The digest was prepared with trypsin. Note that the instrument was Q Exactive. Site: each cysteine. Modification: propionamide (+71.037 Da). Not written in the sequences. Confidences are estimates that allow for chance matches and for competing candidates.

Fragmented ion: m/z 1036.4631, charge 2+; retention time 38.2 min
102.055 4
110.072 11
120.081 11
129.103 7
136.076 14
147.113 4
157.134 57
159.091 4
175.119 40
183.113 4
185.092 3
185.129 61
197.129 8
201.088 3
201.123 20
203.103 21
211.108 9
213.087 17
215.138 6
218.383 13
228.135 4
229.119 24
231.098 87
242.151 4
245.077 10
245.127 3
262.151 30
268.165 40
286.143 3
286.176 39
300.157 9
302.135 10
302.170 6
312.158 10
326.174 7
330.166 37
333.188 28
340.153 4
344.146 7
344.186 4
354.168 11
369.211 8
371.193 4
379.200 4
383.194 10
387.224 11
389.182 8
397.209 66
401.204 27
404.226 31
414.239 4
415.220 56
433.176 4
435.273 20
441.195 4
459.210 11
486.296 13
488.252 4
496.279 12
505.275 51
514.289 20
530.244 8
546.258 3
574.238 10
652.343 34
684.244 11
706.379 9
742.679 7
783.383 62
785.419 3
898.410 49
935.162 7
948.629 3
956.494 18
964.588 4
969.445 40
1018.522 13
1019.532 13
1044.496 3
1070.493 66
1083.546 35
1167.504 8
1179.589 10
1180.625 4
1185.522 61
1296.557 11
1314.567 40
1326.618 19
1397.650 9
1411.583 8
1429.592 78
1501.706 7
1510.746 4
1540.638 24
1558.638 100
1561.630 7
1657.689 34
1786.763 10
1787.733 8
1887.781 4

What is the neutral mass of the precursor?
Neutral mass: 2070.912 Da; formula: (m/z − 1.00728) × 2.

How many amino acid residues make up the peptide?
19 residues long.

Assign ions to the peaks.
y14 at 1558.64 | internal TE at 231.10 | y13 at 1429.59 | b4-H2O at 397.21 | y10 at 1070.49 | y7 at 783.38 | b2 at 185.13 | y11 at 1185.52 | a2 at 157.13 | b4 at 415.22 | y5 at 505.28 | y8 at 898.41 | y12 at 1314.57 | b3-H2O at 268.17 | y1 at 175.12 | y9 at 969.45 | b3 at 286.18 | internal TEV at 330.17 | y6 at 652.34 | y15 at 1657.69 | y4 at 404.23 | y2 at 262.15 | y3 at 333.19 | internal EV at 229.12 | y14-H2O at 1540.64 | internal TE-CO at 203.10 | internal EV-CO at 201.12 | b5 at 514.29 | internal TE-H2O at 213.09 | a5 at 486.30 | b5-H2O at 496.28 | a4 at 387.22 | imm F at 120.08 | internal TEVE at 459.21 | y12-H2O at 1296.56 | internal TEV-H2O at 312.16 | internal ED at 245.08 | internal EV-H2O at 211.11 | y13-H2O at 1411.58 | internal IT-H2O at 197.13 | y11-H2O at 1167.50 | internal VED at 344.15 | internal IT at 215.14 | y5-NH3 at 488.25 | y17 at 1887.78 | imm E at 102.06 | y2-NH3 at 245.13

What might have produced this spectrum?
AITEVEDEDTADMFTAASR [99%]

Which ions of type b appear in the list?
b2, b3, b4 and b5.

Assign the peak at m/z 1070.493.
For m/z 1070.493, the assignment is y10: the last 10 residues (TADMFTAASR), charge 1+.

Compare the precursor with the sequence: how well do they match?
We calculate m/z 1036.4599, so the error is +3.1 ppm.

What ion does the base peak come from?
At m/z 1558.638: y14, corresponding to the last 14 residues (EDEDTADMFTAASR), charge 1+.